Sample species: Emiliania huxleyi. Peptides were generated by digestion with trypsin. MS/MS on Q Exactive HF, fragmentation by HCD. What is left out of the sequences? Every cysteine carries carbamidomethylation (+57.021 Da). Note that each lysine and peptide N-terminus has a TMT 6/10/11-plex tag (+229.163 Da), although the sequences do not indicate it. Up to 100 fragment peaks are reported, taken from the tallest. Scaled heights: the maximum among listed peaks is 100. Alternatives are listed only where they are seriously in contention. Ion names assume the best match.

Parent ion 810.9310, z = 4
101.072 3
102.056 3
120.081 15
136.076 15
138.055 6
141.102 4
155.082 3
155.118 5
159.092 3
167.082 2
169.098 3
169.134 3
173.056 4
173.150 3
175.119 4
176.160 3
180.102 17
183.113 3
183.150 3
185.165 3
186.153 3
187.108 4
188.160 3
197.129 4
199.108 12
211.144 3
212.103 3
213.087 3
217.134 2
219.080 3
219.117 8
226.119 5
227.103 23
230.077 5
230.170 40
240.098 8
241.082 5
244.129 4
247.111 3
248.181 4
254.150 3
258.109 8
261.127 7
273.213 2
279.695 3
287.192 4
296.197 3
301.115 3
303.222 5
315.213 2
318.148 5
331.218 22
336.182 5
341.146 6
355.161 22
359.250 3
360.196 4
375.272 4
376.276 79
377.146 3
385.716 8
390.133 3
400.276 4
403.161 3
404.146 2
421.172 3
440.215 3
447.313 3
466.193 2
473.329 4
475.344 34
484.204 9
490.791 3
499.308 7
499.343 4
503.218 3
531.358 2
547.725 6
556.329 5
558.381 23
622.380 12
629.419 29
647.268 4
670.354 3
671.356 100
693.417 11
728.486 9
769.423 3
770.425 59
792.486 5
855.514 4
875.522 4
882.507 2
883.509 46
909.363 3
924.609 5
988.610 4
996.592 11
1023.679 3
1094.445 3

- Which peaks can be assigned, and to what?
  671.36 → b5
376.28 → y1
770.43 → b6
883.51 → b7
230.17 → intact tag
475.34 → y2
629.42 → y4-CH4SO
227.10 → internal-PE
558.38 → y3-CH4SO
331.22 → b1
355.16 → internal-PEQ
120.08 → F immonium
136.08 → Y immonium
199.11 → internal-PE-CO
622.38 → y3
693.42 → y4
996.59 → b8
728.49 → y5-CH4SO
484.20 → internal-PEQE
219.12 → internal-M(ox)V-CO
258.11 → internal-EQ
240.10 → internal-EQ-H2O
261.13 → internal-LM(ox)
499.31 → b3
341.15 → internal-PAGD
792.49 → y5
318.15 → internal-M(ox)VA
303.22 → a1
226.12 → internal-PAG
556.33 → b4
230.08 → internal-DN
855.51 → a7
360.20 → internal-VLM(ox)
875.52 → y6-CH4SO
988.61 → y7-CH4SO
647.27 → internal-PEQEY
141.10 → internal-PA-CO
400.28 → a2
173.06 → internal-GD
421.17 → internal-QEY
219.08 → internal-AM(ox)
247.11 → internal-M(ox)V
440.22 → internal-PAGDV
301.12 → internal-DNA
101.07 → Q immonium
183.15 → internal-IP-CO
377.15 → internal-FDN
169.10 → internal-PA
359.25 → y1-NH3
211.14 → internal-IP
102.06 → E immonium
403.16 → internal-QEY-H2O

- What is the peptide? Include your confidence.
  TPAGDVLIPEQEYFDNAVLM(ox)VAM(ox)VK
Posterior probability: 99%
Competing matches: none

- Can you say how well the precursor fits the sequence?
  The calculated m/z equals 810.9289; accordingly, the error equals +2.6 ppm.

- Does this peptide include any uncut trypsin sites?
  It has none.

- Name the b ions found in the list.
  b1, b3, b4, b5, b6, b7 and b8.